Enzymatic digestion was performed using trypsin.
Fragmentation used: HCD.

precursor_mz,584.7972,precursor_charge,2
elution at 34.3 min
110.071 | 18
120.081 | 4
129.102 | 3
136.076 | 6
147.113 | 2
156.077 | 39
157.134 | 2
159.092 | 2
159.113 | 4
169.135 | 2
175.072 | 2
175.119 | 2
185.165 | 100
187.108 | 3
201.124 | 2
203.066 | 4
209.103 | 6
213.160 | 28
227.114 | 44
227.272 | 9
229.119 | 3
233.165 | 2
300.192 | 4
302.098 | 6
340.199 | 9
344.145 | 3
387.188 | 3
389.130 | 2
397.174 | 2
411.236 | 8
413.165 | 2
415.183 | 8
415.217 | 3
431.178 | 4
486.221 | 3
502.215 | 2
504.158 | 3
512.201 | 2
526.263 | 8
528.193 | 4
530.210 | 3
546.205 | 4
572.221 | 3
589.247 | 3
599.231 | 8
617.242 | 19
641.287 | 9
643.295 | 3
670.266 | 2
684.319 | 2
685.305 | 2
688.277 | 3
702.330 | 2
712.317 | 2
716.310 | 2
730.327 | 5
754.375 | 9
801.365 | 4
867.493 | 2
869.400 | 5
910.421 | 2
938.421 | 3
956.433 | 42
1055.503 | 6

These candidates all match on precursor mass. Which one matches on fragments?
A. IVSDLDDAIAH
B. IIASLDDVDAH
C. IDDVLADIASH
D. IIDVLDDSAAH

A fits best.

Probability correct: 99%
Peaks accounted for: 185.17 a2, 227.11 y2, 956.43 y9, 156.08 y1, 213.16 b2, 110.07 imm. H, 641.29 y6, 340.20 y3, 754.38 y7, 415.18 LDDA internal, 526.26 y5, 411.24 y4, 209.10 y2-H2O, 1055.50 y10, 302.10 DDA internal, 869.40 y8, 159.11 VS-CO internal, 431.18 SDLD internal, 300.19 b3, 203.07 SD internal, 229.12 DL internal, 344.15 DLD internal, 415.22 b4, 938.42 y9-H2O, 187.11 VS internal, 201.12 DL-CO internal, 175.07 SD-CO internal